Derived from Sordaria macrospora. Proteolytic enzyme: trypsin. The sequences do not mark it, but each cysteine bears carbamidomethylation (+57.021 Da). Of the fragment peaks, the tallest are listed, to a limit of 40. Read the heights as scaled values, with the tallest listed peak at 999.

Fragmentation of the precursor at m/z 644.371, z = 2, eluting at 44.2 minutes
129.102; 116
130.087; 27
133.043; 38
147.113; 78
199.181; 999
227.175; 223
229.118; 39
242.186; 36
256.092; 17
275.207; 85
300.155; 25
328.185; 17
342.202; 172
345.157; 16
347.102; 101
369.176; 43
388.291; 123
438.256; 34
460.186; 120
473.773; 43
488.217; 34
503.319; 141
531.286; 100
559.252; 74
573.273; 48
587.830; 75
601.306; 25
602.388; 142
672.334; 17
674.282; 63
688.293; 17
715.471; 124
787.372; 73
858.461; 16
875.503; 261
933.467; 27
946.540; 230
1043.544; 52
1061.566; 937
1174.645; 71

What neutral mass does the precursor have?
Subtract 1.00728 from the m/z and multiply the result by 2: 1286.727 Da.

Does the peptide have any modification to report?
No modifications to list.

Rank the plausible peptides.
LIDACLVDLKK
How sure: secure, 99%

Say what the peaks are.
129.102 (y1-H2O); 130.087 (y1-NH3); 133.043 (Imm-C(cam)); 147.113 (y1); 199.181 (a2); 227.175 (b2); 229.118 (int ID); 242.186 (int LK); 275.207 (y2); 300.155 (int IDA); 328.185 (int LVD); 342.202 (b3); 345.157 (int ACL); 347.102 (int DAC); 388.291 (y3); 438.256 (y7^2); 460.186 (int IDAC); 473.773 (y8^2); 488.217 (int CLVD); 503.319 (y4); 531.286 (y9^2); 573.273 (b5); 587.830 (y10^2); 602.388 (y5); 715.471 (y6); 875.503 (y7); 946.540 (y8); 1061.566 (y9); 1174.645 (y10)

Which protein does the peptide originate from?
Malate dehydrogenase (SMACR_08400, A0A8S8ZBS2), residues 310 to 320.

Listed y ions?
y1, y2, y3, y4, y5, y6, y7, y8, y9 and y10.

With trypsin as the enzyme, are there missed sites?
After K10; 1 in total.